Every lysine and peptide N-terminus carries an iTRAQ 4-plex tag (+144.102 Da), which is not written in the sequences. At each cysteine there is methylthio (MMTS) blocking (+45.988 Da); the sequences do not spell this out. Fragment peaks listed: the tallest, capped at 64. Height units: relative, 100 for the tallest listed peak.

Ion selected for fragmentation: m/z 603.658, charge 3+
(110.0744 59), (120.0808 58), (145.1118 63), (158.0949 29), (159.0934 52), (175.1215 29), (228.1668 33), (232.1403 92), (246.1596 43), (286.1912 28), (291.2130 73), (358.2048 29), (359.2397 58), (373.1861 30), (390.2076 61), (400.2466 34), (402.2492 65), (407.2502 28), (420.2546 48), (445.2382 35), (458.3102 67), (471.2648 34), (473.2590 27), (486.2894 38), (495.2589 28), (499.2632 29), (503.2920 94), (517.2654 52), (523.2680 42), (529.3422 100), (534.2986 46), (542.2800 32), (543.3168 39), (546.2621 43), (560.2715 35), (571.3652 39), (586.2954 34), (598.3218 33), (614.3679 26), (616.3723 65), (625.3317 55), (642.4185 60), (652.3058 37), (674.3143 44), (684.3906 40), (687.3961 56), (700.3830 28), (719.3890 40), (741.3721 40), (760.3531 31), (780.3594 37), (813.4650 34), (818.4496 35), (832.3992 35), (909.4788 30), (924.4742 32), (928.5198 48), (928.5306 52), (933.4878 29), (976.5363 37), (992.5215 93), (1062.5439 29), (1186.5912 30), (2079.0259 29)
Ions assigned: [(158.0949, "y(1)-NH3+"), (175.1215, "y(1)+"), (232.1403, "y(2)+"), (246.1596, "b(1)+"), (359.2397, "b(2)+"), (458.3102, "b(3)+"), (529.3422, "b(4)+"), (546.2621, "y(5)+"), (642.4185, "b(5)+"), (674.3143, "y(6)+"), (687.3961, "b(11)-H2O++")]
Peptide: TLVALLENHQQADGR, 0.99
Molecular formula: C74[13C]3H129N24[15N]O25
Share of listed intensity explained: 22%
Protein match: Serine--tRNA ligase (serS, B5EMC5)
Species: Acidithiobacillus ferrooxidans
Residues the ladder does not order: L6-H9, Q11-D13

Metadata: The sample under study is from Acidithiobacillus ferrooxidans ATCC 53993. Sample details: strain: ATCC 53993; material: cells; itraq mix: control (114), adapted to 100 mM CdSO4 (115), 60 min shock in 75 mM CdSO4 (116). Digested with trypsin. The instrument used was TripleTOF 5600.